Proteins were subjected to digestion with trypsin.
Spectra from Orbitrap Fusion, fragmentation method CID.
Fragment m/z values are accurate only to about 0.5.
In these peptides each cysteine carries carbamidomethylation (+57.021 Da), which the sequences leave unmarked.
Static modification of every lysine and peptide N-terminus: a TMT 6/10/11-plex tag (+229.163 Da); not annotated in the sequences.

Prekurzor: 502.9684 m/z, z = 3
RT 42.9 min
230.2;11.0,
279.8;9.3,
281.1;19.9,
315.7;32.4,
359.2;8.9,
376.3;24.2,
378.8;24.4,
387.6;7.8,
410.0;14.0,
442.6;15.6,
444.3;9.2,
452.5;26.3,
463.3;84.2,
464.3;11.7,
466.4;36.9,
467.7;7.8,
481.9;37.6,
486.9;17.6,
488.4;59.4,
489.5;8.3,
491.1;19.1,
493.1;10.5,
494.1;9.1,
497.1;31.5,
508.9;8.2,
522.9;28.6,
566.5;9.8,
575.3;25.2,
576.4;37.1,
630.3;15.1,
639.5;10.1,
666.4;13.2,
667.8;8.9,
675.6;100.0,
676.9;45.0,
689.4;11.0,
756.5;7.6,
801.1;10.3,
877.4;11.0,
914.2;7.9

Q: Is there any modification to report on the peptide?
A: None to report.

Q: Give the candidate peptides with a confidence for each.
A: ERDSTLISK 0.99

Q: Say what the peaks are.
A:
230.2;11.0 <none>,
279.8;9.3 <none>,
281.1;19.9 <none>,
315.7;32.4 <b3++>,
359.2;8.9 <b1+ or b4++>,
376.3;24.2 <y1+>,
378.8;24.4 <none>,
387.6;7.8 <none>,
410.0;14.0 <b5++>,
442.6;15.6 <none>,
444.3;9.2 <none>,
452.5;26.3 <none>,
463.3;84.2 <y2+>,
464.3;11.7 <y2+ isotope>,
466.4;36.9 <b6++>,
467.7;7.8 <none>,
481.9;37.6 <none>,
486.9;17.6 <none>,
488.4;59.4 <none>,
489.5;8.3 <none>,
491.1;19.1 <none>,
493.1;10.5 <none>,
494.1;9.1 <none>,
497.1;31.5 <none>,
508.9;8.2 <none>,
522.9;28.6 <b7++>,
566.5;9.8 <b8++>,
575.3;25.2 <y8++>,
576.4;37.1 <y3+>,
630.3;15.1 <b3+>,
639.5;10.1 <none>,
666.4;13.2 <none>,
667.8;8.9 <none>,
675.6;100.0 <none>,
676.9;45.0 <none>,
689.4;11.0 <y4+>,
756.5;7.6 <none>,
801.1;10.3 <none>,
877.4;11.0 <none>,
914.2;7.9 <none>

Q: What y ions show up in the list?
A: y1, y2, y3, y4 and y8.

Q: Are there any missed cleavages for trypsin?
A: 1 altogether: after R2.

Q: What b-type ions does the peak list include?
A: b3, b5, b6, b7 and b8.